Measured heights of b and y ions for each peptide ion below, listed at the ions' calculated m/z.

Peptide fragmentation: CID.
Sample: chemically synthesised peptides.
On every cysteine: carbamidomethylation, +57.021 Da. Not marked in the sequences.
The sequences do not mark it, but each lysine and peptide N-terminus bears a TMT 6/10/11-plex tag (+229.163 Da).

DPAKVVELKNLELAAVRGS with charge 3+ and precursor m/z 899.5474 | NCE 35
345.20[286] <b1>
485.31[48] <b5^2>
489.28[48] <y5>
534.84[95] <b6^2>
560.32[95] <y6>
599.37[48] <b7^2>
655.91[48] <b8^2>
673.40[286] <y7>
750.46[429] <y12^2>
802.44[191] <y8>
814.98[191] <y13^2>
834.54[191] <b9^2>
864.51[381] <y14^2>
870.54[429] <b4>
891.56[95] <b10^2>
914.05[48] <y15^2>
915.53[95] <y9>
948.10[95] <b11^2>
969.61[95] <b5>
1012.62[381] <b12^2>
1029.57[143] <y10>
1068.68[143] <b6>
1069.16[95] <b13^2>
1104.68[143] <b14^2>
1140.20[95] <b15^2>
1176.72[1000] <y18^2>
1189.73[95] <b16^2>
1197.72[143] <b7>
1499.91[48] <y12>

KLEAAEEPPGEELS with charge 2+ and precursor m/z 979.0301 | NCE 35
587.43[40] <b1>
615.36[80] <b7^2>
631.29[50] <y6>
663.89[130] <b8^2>
700.51[30] <b2>
712.41[20] <b9^2>
728.35[760] <y7>
740.92[40] <b10^2>
805.45[200] <b11^2>
829.55[80] <b3>
857.39[10] <y8>
869.97[460] <b12^2>
900.59[80] <b4>
926.51[200] <b13^2>
1100.67[210] <b6>
1229.71[1000] <b7>
1326.77[60] <b8>

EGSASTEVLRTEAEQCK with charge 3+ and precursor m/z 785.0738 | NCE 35
376.28[250] <y1>
664.36[250] <y3>
731.90[1000] <y10^2>
745.39[500] <b12^2>
762.38[750] <b6>
845.43[500] <b14^2>
864.44[250] <y5>
891.43[500] <b7>
998.00[750] <y16^2>

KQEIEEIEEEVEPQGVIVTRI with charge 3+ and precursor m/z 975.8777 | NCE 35
389.25[20] <y3>
422.77[30] <b3^2>
479.31[20] <b4^2>
488.32[60] <y4>
491.81[40] <y9^2>
543.83[70] <b5^2>
587.43[20] <b1>
601.40[90] <y5>
608.35[170] <b6^2>
664.89[160] <b7^2>
700.47[10] <y6>
715.49[30] <b2>
729.42[290] <b8^2>
757.49[70] <y7>
793.94[370] <b9^2>
844.53[90] <b3>
858.46[1000] <b10^2>
885.55[30] <y8>
907.99[570] <b11^2>
957.61[20] <b4>
982.60[390] <y9>
985.01[40] <y17^2>
1021.04[20] <b13^2>
1085.07[40] <b14^2>
1086.66[40] <b5>
1111.65[250] <y10>
1113.58[60] <b15^2>
1163.11[110] <b16^2>
1210.72[120] <y11>
1215.70[40] <b6>
1219.66[110] <b17^2>
1269.19[60] <b18^2>
1319.71[20] <b19^2>
1328.78[40] <b7>
1339.76[60] <y12>
1457.83[20] <b8>
1468.80[50] <y13>
1586.87[10] <b9>
1597.84[40] <y14>
1715.91[20] <b10>
1814.98[10] <b11>
1944.02[40] <b12>

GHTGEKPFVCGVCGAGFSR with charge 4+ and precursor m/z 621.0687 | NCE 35
262.15[30] <y2>
291.66[10] <b4^2>
356.18[10] <b5^2>
356.88[50] <b6^3>
377.67[200] <y7^2>
389.23[20] <b7^3>
409.22[60] <y3>
424.25[20] <b2>
427.20[30] <y8^2>
438.25[70] <b8^3>
455.71[20] <y9^2>
466.24[160] <y4>
471.27[210] <b9^3>
524.62[260] <b10^3>
525.30[30] <b3>
534.81[150] <b6^2>
535.73[170] <y10^2>
537.28[90] <y5>
543.63[310] <b11^3>
576.65[1000] <b12^3>
582.32[70] <b4>
583.34[40] <b7^2>
585.26[260] <y11^2>
590.97[60] <y14^3>
594.30[410] <y6>
629.99[120] <b13^3>
649.00[120] <b14^3>
652.99[30] <y16^3>
656.87[30] <b8^2>
672.68[150] <b15^3>
686.67[10] <y17^3>
691.69[90] <b16^3>
706.41[200] <b9^2>
707.32[120] <y13^2>
711.36[10] <b5>
732.36[20] <y18^3>
740.71[60] <b17^3>
754.33[460] <y7>
769.72[70] <b18^3>
786.42[60] <b10^2>
814.93[150] <b11^2>
853.40[120] <y8>
864.47[300] <b12^2>
885.95[10] <y14^2>
910.42[60] <y9>
944.48[20] <b13^2>
950.47[20] <y15^2>
1068.62[10] <b6>
1070.45[30] <y10>

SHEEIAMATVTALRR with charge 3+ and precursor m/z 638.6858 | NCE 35
292.16[70] <b3^2>
308.70[10] <y5^2>
317.20[30] <b1>
331.22[20] <y2>
356.68[280] <b4^2>
408.76[30] <y7^2>
413.22[340] <b5^2>
444.30[60] <y3>
448.74[690] <b6^2>
454.26[70] <b2>
509.79[40] <y9^2>
514.26[190] <b7^2>
515.34[70] <y4>
545.31[60] <y10^2>
549.78[90] <b8^2>
583.30[120] <b3>
600.30[150] <b9^2>
601.86[230] <y11^2>
616.39[410] <y5>
649.83[30] <b10^2>
666.38[130] <y12^2>
700.36[350] <b11^2>
712.35[150] <b4>
715.46[60] <y6>
730.90[100] <y13^2>
735.88[20] <b12^2>
792.42[40] <b13^2>
799.43[290] <y14^2>
816.51[60] <y7>
825.43[100] <b5>
870.47[1000] <b14^2>
887.54[50] <y8>
896.47[90] <b6>
1018.58[20] <y9>
1027.51[40] <b7>
1098.55[30] <b8>

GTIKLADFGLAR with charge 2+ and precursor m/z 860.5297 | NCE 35
287.19[10] <b1>
388.24[30] <b2>
416.26[20] <y4>
501.32[60] <b3>
521.85[20] <b6^2>
563.33[980] <y5>
579.37[130] <b7^2>
610.37[20] <y9^2>
652.90[20] <b8^2>
678.36[40] <y6>
681.41[90] <b9^2>
717.44[30] <y11^2>
737.96[100] <b10^2>
749.39[60] <y7>
773.47[130] <b11^2>
971.67[60] <b5>
1042.70[50] <b6>
1157.73[1000] <b7>
1219.74[40] <y9>
1304.80[20] <b8>
1332.82[20] <y10>
1361.82[10] <b9>
1433.87[10] <y11>
1474.90[20] <b10>
1545.94[70] <b11>

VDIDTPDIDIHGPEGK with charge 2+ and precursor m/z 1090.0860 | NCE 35
329.24[30] <b1>
376.28[40] <y1>
433.30[170] <y2>
444.27[350] <b2>
557.35[90] <b3>
562.34[20] <y3>
659.39[220] <y4>
672.38[1000] <b4>
703.88[20] <y11^2>
716.41[730] <y5>
732.38[10] <b11^2>
754.40[30] <y12^2>
773.42[220] <b5>
809.42[10] <b13^2>
853.47[390] <y6>
868.46[50] <y14^2>
870.48[10] <b6>
873.94[20] <b14^2>
902.45[20] <b15^2>
925.97[30] <y15^2>
966.56[820] <y7>
985.50[490] <b7>
1098.59[50] <b8>
1194.67[390] <y9>
1213.61[640] <b9>
1309.69[80] <y10>
1326.70[170] <b10>
1406.75[320] <y11>
1463.76[260] <b11>
1507.80[510] <y12>
1520.78[80] <b12>
1622.82[70] <y13>
1735.91[100] <y14>
1746.87[60] <b14>
1803.90[10] <b15>
1850.93[40] <y15>

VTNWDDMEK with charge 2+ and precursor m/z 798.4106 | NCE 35
329.24[200] <b1>
376.28[400] <y1>
430.29[95] <b2>
505.32[84] <y2>
526.75[32] <y6^2>
544.33[168] <b3>
583.77[11] <y7^2>
634.29[32] <y8^2>
636.36[1000] <y3>
730.41[147] <b4>
751.39[705] <y4>
845.44[726] <b5>
866.41[221] <y5>
960.46[968] <b6>
1052.49[200] <y6>
1091.50[84] <b7>
1166.53[137] <y7>
1220.55[232] <b8>
1267.58[421] <y8>

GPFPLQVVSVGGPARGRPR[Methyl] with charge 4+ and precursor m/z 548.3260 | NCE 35
286.19[10] <y2>
375.22[10] <y11^3>
384.24[10] <b2>
408.24[130] <y12^3>
412.25[20] <y7^2>
440.76[80] <y8^2>
441.27[220] <y13^3>
469.28[500] <y9^2>
483.95[190] <y14^3>
499.31[560] <y4>
518.81[360] <y10^2>
531.31[910] <b3>
554.00[80] <y16^3>
562.33[1000] <y11^2>
603.02[80] <y17^3>
611.86[990] <y12^2>
661.39[730] <y13^2>
725.42[870] <y14^2>
726.45[100] <y6>
741.45[280] <b5>
781.97[100] <y15^2>
830.49[10] <y16^2>
869.51[370] <b6>
968.58[100] <b7>

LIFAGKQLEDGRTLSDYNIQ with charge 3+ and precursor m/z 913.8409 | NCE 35
343.25[30] <b1>
456.34[40] <b2>
544.87[40] <b6^2>
603.41[30] <b3>
608.89[50] <b7^2>
652.29[10] <y5>
665.44[40] <b8^2>
674.44[20] <b4>
729.96[190] <b9^2>
731.47[30] <b5>
739.33[60] <y6>
787.47[1000] <b10^2>
815.98[20] <b11^2>
894.03[30] <b12^2>
1005.03[20] <y15^2>
1033.54[30] <y16^2>
1069.06[20] <y17^2>
1102.13[150] <b16^2>
1142.59[50] <y18^2>
1166.58[320] <y10>
1183.66[30] <b17^2>
1199.13[60] <y19^2>
1240.68[180] <b18^2>
1281.61[50] <y11>
1297.22[100] <b19^2>
1573.94[30] <b10>

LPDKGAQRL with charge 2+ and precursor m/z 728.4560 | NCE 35
343.25[380] <b1>
416.26[20] <y3>
440.31[10] <b2>
451.29[460] <y6^2>
487.30[20] <y4>
520.83[20] <b6^2>
544.32[50] <y5>
555.33[920] <b3>
557.33[210] <y8^2>
584.86[60] <b7^2>
662.91[490] <b8^2>
901.58[1000] <y6>
912.59[30] <b4>
969.61[10] <b5>
1016.60[20] <y7>
1040.65[20] <b6>
1113.66[630] <y8>
1168.71[30] <b7>

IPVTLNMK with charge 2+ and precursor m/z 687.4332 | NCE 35
343.25[363] <b1>
376.28[88] <y1>
507.32[88] <y2>
516.31[75] <y7^2>
539.38[38] <b3>
621.36[100] <y3>
640.42[25] <b4>
734.44[38] <y4>
753.51[25] <b5>
835.49[75] <y5>
867.55[38] <b6>
934.56[12] <y6>
998.59[38] <b7>
1031.61[1000] <y7>